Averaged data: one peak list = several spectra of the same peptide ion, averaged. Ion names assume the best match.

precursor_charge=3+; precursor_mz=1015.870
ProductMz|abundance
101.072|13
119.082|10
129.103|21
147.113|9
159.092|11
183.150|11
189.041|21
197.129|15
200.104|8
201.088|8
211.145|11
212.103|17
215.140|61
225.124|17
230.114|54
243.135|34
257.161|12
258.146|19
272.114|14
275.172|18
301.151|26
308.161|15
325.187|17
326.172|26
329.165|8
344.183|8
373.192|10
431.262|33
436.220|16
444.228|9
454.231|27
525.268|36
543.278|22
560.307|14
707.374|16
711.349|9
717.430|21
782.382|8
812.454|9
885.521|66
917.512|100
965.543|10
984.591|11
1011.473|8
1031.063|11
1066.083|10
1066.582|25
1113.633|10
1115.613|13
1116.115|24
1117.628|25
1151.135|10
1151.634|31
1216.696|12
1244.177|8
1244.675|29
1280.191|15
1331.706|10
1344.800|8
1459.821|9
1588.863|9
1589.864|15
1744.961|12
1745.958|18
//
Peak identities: 147.11 y1 +K, 275.17 y2 +Q, 431.26 y4 +GV, 560.31 y5 +E, 707.37 y6 +F, 917.51 y8 +PL, 1117.63 y10 +TV, 1216.70 y11 +V, 1344.80 y12 +K, 1459.82 y13 +D, 1588.86 y14 +E, 1744.96 y16 +GV, 243.14 b2 +EL, 344.18 b3 +T, 543.28 b5 +QA, 129.10 y1-H2O, 257.16 y2-H2O, 258.15 y2-NH3, 225.12 b2-H2O, 326.17 b3-H2O, 454.23 b4-H2O, 525.27 b5-H2O, 711.35 b6-H2O, 782.38 b7-H2O, 215.14 a2, 183.15 internal PL-CO, 197.13 internal VP, 200.10 internal QA, 211.15 internal PL, 212.10 internal TQ-H2O, 230.11 internal TQ, 301.15 internal TQA, 329.17 internal AWA, 101.07 Q immonium, 159.09 W immonium, 1589.86 y14 iso1, 1745.96 y16 iso1
Best hit: ELTQAWAVAM(ox)ALGVEDKVTVPLFEGVQK (confidence 0.60); ELTQAW(ox)AVAMALGVEDKVTVPLFEGVQK (confidence 0.35)
Too few site-determining ions to place the modification firmly.

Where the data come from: The biological material was derived from Escherichia coli. Fragment ions were generated by HCD.